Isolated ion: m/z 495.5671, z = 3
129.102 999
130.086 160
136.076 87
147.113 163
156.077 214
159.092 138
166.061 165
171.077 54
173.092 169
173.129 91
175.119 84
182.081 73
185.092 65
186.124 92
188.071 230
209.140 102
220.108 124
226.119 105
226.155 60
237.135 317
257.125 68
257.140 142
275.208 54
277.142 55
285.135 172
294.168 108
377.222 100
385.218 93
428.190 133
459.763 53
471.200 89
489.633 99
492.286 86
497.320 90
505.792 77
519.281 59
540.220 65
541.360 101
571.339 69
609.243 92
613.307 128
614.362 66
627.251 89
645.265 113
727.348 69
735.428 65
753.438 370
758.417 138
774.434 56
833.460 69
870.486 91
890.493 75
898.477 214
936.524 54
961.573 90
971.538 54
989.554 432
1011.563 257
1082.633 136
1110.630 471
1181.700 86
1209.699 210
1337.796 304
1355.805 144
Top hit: HFADSSLNGKGNTH (confidence 90%)
Backbone bonds with an ion: 8 of 13; From protein: Probable U3 small nucleolar RNA-associated protein 11 (C16C10.2, Q09462); Observed mass: 1483.679 Da; Specificity: one end was not made by the enzyme; Stretches of unproven order: H1-F2, A3-D4, G9-K10, G11-N12
Assignments: 156.077 -> y1, 257.125 -> y2, 257.140 -> a2, 285.135 -> b2, 428.190 -> y4, 471.200 -> b4, 540.220 -> b5-H2O, 613.307 -> y6, 627.251 -> b6-H2O, 645.265 -> b6, 727.348 -> y7

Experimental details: This sample is of Caenorhabditis elegans origin. Conditions of this sample: strain: syp-4::ha(ie29); gfp::cosa-1(meIs8); genotype: HA-tagged SYP-4, GFP-tagged COSA-1; material: meiotic nuclei from germline; time: young adult (48 hours after L1); medium: peptone-enriched nematode growth medium with E. coli OP50; treatment: bait: anti-HA antibody (SYP-4::HA); extract: anti-HA immunoprecipitation, in-gel digestion. Proteins were digested with chymotrypsin.